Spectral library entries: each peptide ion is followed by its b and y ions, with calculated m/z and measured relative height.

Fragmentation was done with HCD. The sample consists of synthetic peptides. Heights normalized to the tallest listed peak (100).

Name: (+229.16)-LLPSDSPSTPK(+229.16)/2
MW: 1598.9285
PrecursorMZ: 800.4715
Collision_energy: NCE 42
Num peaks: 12
343.254 100 b1
376.276 13 y1
456.338 37 b2
473.328 69 y2
574.376 6 y3
640.423 2 b4
661.408 2 y4
755.450 10 b5
758.461 9 y5
842.482 3 b6
845.493 6 y6
1144.605 3 y9

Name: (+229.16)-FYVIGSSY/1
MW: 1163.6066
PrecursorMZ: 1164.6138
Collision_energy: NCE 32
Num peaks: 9
269.113 1 y2
377.239 34 b1
526.251 2 y5
540.302 85 b2
639.370 100 b3
752.454 39 b4
809.476 20 b5
896.508 12 b6
983.540 4 b7

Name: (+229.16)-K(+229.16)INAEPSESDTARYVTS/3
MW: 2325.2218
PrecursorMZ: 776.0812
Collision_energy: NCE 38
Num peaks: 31
106.050 1 y1
207.098 7 y2
294.218 16 b1++
350.760 10 b2++
407.781 58 b3++
443.300 33 b4++
507.821 100 b5++
556.347 11 b6++
587.428 11 b1
599.863 9 b7++
625.330 3 y5
656.804 3 y12++
664.385 11 b8++
696.367 5 y6
700.512 3 b2
707.901 4 b9++
765.414 19 b10++
797.415 31 y7
814.555 8 b3
815.938 5 b11++
851.457 2 b12++
885.592 6 b4
912.442 5 y8
999.474 12 y9
1011.039 1 b14++
1014.635 14 b5
1128.517 6 y10
1215.549 11 y11
1312.602 31 y12
1512.681 2 y14
1626.724 1 y15

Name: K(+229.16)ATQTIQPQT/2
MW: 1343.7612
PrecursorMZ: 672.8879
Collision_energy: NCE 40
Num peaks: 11
120.066 5 y1
248.124 27 y2
345.177 100 y3
380.232 7 b5++
429.302 49 b2
473.235 3 y4
530.350 32 b3
658.409 52 b4
759.456 89 b5
872.540 55 b6
1000.599 50 b7

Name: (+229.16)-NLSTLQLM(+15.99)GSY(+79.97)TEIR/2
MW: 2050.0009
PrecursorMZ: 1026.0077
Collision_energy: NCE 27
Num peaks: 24
175.119 87 y1
288.203 100 y2
344.213 75 b1
417.246 13 y3
457.297 95 b2
518.293 14 y4
544.329 55 b3
645.377 53 b4
758.461 94 b5
761.323 9 y5
848.355 11 y6
886.520 86 b6
905.376 85 y7
999.604 90 b7
1052.412 57 y8
1146.639 56 b8
1165.496 34 y9
1293.554 12 y10
1406.639 16 y11
1507.686 25 y12
1594.718 33 y13
1707.802 12 y14
1763.812 11 b13
1876.896 19 b14

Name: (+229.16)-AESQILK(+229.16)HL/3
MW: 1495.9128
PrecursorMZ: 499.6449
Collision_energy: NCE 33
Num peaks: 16
269.161 34 y2
301.207 2 b1
313.713 6 y3++
370.255 8 y4++
426.797 3 y5++
430.250 7 b2
517.282 8 b3
598.864 1 y8++
614.887 100 b7++
626.419 22 y3
645.341 40 b4
683.416 3 b8++
739.503 13 y4
758.425 20 b5
852.587 2 y5
871.509 4 b6

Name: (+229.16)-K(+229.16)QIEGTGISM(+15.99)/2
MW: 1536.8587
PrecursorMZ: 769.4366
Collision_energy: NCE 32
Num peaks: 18
166.053 10 y1
253.085 26 y2
423.191 2 y4
507.821 7 b5++
558.345 20 b6++
581.260 1 y6
586.856 100 b7++
587.428 4 b1
643.398 71 b8++
686.914 44 b9++
715.487 8 b2
828.571 7 b3
957.613 10 b4
1014.635 6 b5
1115.682 7 b6
1172.704 17 b7
1285.788 12 b8
1372.820 3 b9

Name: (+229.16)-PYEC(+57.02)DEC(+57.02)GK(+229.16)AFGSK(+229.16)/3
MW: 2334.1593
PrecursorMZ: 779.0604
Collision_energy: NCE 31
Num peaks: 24
376.276 18 y1
463.308 7 y2
490.286 11 b2
520.329 24 y3
548.350 4 y6++
576.861 14 y7++
619.329 23 b3
656.876 23 y8++
667.398 26 y4
721.397 100 y9++
738.435 26 y5
799.373 42 b9++
834.892 31 b10++
858.926 24 y11++
894.386 58 b5
908.426 19 b11++
923.447 21 y12++
936.937 8 b12++
980.453 9 b13++
1004.979 13 y13++
1023.429 12 b6
1152.714 4 y7
1183.460 5 b7
1441.787 3 y9

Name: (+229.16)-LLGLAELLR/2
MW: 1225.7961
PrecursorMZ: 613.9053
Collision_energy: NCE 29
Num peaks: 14
175.119 83 y1
343.254 73 b1
401.287 66 y3
456.338 41 b2
513.360 11 b3
601.367 10 y5
626.444 29 b4
697.481 19 b5
714.451 6 y6
771.472 55 y7
826.524 100 b6
884.556 76 y8
939.608 64 b7
1052.692 48 b8

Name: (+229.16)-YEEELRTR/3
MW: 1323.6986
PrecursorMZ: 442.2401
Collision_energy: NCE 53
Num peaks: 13
175.119 100 y1
216.638 6 y3++
273.180 31 y4++
276.167 54 y2
337.701 3 y5++
393.234 63 b1
402.222 2 y6++
432.268 1 y3
466.743 1 y7++
522.276 39 b2
545.352 1 y4
651.319 10 b3
780.361 2 b4

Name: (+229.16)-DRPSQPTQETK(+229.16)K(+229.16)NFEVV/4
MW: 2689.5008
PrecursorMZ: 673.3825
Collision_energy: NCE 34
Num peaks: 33
118.086 13 y1
217.155 14 y2
251.153 36 b2++
299.679 3 b3++
343.195 22 b4++
345.197 50 b1
346.197 6 y3
407.224 46 b5++
455.751 10 b6++
501.298 18 b2
506.275 17 b7++
570.304 29 b8++
576.321 15 b11+++
594.345 5 y11+++
626.696 9 y12+++
634.825 35 b9++
661.416 9 y7++
669.382 100 y13+++
685.383 18 b4
711.940 25 y8++
730.744 22 y15+++
733.421 8 b13+++
776.461 13 y9++
782.444 14 b14+++
782.778 22 y16+++
813.442 20 b5
825.458 14 b15+++
863.978 5 b11++
891.014 13 y11++
939.540 46 y12++
964.567 11 y6
1095.612 12 y15++
1139.601 5 b8

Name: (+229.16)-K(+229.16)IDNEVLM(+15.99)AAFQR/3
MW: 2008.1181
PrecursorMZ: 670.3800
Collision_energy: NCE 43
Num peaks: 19
175.119 38 y1
294.218 16 b1++
303.178 6 y2
350.760 7 b2++
408.273 100 b3++
450.246 7 y3
465.295 30 b4++
521.283 12 y4
529.816 97 b5++
579.350 47 b6++
587.428 6 b1
592.320 17 y5
635.892 24 b7++
709.410 3 b8++
744.928 1 b9++
815.539 4 b3
929.582 3 b4
1058.625 5 b5
1157.693 2 b6

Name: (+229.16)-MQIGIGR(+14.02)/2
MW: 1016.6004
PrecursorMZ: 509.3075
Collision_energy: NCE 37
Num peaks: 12
189.135 62 y1
246.156 8 y2
359.240 5 y3
361.211 39 b1
416.262 30 y4
489.269 78 b2
529.346 27 y5
602.353 29 b3
657.404 39 y6
659.375 100 b4
772.459 35 b5
829.480 33 b6